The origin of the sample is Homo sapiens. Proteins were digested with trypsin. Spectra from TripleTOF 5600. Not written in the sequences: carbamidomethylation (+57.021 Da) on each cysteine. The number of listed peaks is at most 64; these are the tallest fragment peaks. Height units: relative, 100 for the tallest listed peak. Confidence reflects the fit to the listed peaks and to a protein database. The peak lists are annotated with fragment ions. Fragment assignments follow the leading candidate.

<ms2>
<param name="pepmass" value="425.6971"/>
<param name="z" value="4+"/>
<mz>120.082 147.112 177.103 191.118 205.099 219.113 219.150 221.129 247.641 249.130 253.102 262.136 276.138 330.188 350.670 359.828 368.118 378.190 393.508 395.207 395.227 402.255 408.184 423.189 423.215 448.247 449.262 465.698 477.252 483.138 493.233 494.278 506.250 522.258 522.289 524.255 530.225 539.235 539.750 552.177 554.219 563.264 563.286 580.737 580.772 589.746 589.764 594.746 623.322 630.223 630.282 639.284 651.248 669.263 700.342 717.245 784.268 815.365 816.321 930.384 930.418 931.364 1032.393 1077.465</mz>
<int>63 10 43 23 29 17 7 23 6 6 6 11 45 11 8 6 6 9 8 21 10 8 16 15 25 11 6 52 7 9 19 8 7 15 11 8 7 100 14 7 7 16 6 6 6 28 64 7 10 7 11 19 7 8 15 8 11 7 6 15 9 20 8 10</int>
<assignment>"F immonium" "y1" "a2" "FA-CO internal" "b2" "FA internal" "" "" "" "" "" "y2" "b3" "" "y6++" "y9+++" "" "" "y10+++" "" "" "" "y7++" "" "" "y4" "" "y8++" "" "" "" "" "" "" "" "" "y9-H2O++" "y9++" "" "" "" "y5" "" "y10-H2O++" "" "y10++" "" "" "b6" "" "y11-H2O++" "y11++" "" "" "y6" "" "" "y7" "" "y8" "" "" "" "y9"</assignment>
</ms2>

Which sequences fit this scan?
GFAFVTFDDHDSVDK [firm, 99%]

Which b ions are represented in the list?
b2, b3 and b6.

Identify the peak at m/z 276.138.
The ion at m/z 276.138 is b3, corresponding to the first 3 residues (GFA), charge 1+.

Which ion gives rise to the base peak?
Peak at m/z 539.235, assigned y9++: the last 9 residues (FDDHDSVDK), charge 2+.